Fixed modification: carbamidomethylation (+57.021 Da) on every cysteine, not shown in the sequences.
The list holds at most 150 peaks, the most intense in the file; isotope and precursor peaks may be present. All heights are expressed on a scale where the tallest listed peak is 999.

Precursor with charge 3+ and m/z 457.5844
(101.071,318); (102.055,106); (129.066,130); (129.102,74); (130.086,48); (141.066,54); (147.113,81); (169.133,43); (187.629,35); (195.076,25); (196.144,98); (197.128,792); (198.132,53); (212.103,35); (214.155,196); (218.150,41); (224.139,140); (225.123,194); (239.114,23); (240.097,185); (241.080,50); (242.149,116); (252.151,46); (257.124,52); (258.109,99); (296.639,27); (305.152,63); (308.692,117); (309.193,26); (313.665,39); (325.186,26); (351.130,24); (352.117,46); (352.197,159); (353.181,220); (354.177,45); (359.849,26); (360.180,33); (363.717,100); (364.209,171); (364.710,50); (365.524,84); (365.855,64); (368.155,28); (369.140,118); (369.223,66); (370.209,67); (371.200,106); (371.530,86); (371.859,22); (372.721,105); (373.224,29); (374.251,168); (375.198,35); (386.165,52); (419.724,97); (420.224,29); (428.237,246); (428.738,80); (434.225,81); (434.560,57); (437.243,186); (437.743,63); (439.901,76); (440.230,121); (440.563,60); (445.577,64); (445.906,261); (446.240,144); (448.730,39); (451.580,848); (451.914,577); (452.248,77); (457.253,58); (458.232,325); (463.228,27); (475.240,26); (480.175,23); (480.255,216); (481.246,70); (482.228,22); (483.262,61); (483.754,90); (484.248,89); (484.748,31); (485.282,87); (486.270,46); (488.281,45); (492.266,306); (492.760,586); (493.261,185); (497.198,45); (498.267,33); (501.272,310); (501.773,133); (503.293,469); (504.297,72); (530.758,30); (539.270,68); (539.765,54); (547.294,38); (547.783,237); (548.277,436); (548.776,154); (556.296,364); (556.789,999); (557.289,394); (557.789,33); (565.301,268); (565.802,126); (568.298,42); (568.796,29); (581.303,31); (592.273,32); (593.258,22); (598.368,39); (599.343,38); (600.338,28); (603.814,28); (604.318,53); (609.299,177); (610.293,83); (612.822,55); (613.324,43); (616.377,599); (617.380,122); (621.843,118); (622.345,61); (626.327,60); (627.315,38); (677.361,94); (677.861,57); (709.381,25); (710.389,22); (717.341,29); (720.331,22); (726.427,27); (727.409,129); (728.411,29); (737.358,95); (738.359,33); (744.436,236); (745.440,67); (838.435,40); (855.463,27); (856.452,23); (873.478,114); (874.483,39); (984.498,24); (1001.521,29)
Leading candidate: QLQQEQLERAK
ID confidence: high
Other possibilities: none close
Mods: none; Elemental formula: C57H99N19O20; Explained intensity: 67%; Cleavages seen: 10 of 10
What each peak is: 101.071 (a1), 102.055 (imm E), 129.102 (y1-H2O), 130.086 (y1-NH3), 147.113 (y1), 187.629 (y3++), 214.155 (a2), 218.150 (y2), 224.139 (b2-H2O), 225.123 (b2-NH3), 240.097 (internal-QE-H2O), 242.149 (b2), 252.151 (y4++), 257.124 (internal-QQ), 258.109 (internal-QE), 308.692 (y5++), 309.193 (y5++ iso1), 352.197 (b3-H2O), 353.181 (b3-NH3), 363.717 (y6-H2O++), 364.209 (y6-NH3++), 364.710 (y6-NH3++ iso1), 368.155 (internal-QQE-H2O), 370.209 (b3), 372.721 (y6++), 373.224 (y6++ iso1), 374.251 (y3), 386.165 (internal-QQE), 428.237 (y7-H2O++), 428.738 (y7-H2O++ iso1), 437.243 (y7++), 437.743 (y7++ iso1), 451.580 (parent-H2O+++), 451.914 (parent-H2O+++ iso1), 452.248 (parent-H2O+++ iso2), 480.255 (b4-H2O), 485.282 (y4-H2O), 486.270 (y4-NH3), 492.266 (y8-H2O++), 492.760 (y8-NH3++), 493.261 (y8-NH3++ iso1), 498.267 (b4), 501.272 (y8++), 501.773 (y8++ iso1), 503.293 (y4), 504.297 (y4 iso1), 556.296 (y9-H2O++), 556.789 (y9-NH3++), 557.289 (y9-NH3++ iso1), 557.789 (y9-NH3++ iso2), 565.301 (y9++), 565.802 (y9++ iso1), 568.298 (b9-H2O++), 568.796 (b9-H2O++ iso1), 598.368 (y5-H2O), 603.814 (b10-H2O++), 609.299 (b5-H2O), 610.293 (b5-H2O iso1), 612.822 (b10++), 613.324 (b10++ iso1), 616.377 (y5), 617.380 (y5 iso1), 621.843 (y10++), 622.345 (y10++ iso1), 627.315 (b5), 726.427 (y6-H2O), 727.409 (y6-NH3), 728.411 (y6-NH3 iso1), 737.358 (b6-H2O), 738.359 (b6-H2O iso1), 744.436 (y6), 745.440 (y6 iso1), 855.463 (y7-H2O), 856.452 (y7-NH3), 873.478 (y7), 874.483 (y7 iso1)

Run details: Run on Orbitrap Fusion ETD, fragmented with HCD. No biological sample was used; the peptides were synthesised.